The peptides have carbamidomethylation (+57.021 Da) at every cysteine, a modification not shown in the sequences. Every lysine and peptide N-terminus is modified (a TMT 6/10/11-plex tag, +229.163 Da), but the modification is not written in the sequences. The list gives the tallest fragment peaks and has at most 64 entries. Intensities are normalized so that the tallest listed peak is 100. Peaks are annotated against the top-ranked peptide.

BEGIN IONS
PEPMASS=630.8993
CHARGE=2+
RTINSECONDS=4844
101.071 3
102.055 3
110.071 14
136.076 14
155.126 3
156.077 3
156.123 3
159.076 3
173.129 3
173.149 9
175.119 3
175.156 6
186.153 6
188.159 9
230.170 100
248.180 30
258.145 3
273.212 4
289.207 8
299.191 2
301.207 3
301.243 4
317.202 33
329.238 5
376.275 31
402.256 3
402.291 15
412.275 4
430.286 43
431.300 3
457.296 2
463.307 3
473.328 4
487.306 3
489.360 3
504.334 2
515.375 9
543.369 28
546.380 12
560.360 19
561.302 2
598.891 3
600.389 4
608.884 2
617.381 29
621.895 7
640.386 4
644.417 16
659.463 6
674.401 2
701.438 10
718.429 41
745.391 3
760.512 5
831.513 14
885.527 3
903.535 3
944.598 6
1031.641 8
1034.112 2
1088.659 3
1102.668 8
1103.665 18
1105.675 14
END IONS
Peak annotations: 376.275 y1+ +K, 463.307 y2+ +S, 560.360 y3+ +P, 617.381 y4+ +G, 718.429 y5+ +T, 831.513 y6+ +I, 944.598 y7+ +L, 317.202 b1+ +S, 430.286 b2+ +L, 543.369 b3+ +I, 644.417 b4+ +T, 701.438 b5+ +G, 885.527 b7+ +PS, 412.275 b2-H2O+, 289.207 a1+, 402.291 a2+, 515.375 a3+, 621.895 p-H2O++, 159.076 int TG, 230.170 cleaved tag
Best hit: SLITGPSK
Estimated confidence: 99%
Alternative assignments: none found
Monoisotopic mass: 1259.7855 Da
Intensity explained: 63%
Bonds covered: 7 of 7
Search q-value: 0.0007
From protein: Nuclear receptor corepressor 1 (Ncor1, Q60974)
Protein's organism: Mus musculus
Order not shown by the fragments: none

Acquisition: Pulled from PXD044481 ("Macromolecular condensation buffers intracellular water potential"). organism=Mus musculus. Experimental condition: material: primary lung fibroblasts; tmt channels: control, hypoosmotic, hyperosmotic, low temperature, high temperature (duplicates) mixed in one run. Digestion was done with trypsin. Instrument: Q Exactive (fragmentation by HCD).